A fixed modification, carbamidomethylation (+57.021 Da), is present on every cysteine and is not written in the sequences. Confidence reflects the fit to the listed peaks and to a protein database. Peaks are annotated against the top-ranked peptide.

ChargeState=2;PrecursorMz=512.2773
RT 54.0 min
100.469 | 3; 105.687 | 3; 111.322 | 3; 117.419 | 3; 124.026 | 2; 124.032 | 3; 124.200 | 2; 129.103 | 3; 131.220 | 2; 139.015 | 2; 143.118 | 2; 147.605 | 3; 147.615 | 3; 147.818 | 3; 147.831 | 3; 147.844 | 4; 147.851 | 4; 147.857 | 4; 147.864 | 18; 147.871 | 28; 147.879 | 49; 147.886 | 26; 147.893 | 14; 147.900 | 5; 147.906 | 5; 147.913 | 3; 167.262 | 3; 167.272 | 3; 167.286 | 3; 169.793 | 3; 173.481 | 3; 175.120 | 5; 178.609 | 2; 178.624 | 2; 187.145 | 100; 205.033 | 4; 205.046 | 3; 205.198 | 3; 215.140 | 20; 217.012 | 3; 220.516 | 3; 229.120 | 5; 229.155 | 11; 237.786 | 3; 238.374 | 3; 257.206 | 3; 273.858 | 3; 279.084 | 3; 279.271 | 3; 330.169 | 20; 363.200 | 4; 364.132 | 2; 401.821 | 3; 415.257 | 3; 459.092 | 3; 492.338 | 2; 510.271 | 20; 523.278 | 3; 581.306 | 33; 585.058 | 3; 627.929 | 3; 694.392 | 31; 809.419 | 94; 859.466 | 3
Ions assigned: 175.12 y1 +R | 363.20 y3 +ST | 510.27 y4 +F | 581.31 y5 +A | 694.39 y6 +L | 809.42 y7 +D | 215.14 b2 +TL | 330.17 b3 +D | 187.15 a2 | 229.12 internal-LD
Candidates:
#1 TLDLAFSTR (confident)
Theoretical neutral mass: 1022.5397 Da; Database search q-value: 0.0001; Taxon: Nitratidesulfovibrio vulgaris; Measured neutral mass: 1022.540 Da; Stretches of unproven order: T1-L2, S7-T8

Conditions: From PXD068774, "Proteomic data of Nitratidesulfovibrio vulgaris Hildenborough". Material from Nitratidesulfovibrio vulgaris str. Hildenborough was analysed. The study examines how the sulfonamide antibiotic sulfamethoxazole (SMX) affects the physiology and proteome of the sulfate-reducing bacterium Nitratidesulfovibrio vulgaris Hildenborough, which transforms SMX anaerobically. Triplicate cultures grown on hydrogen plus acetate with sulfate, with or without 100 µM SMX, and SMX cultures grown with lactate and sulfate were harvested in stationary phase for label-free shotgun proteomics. Sample details: strain: Hildenborough DSM 644; material: whole cell pellet; treatment: no sulfamethoxazole; dose: 0 µM; medium: hydrogen, acetate, sulfate; time: day 31, late stationary phase; extract: tryptic digest of crude extract. Enzyme: trypsin. MS2 spectra: HCD, acquired on Orbitrap Fusion.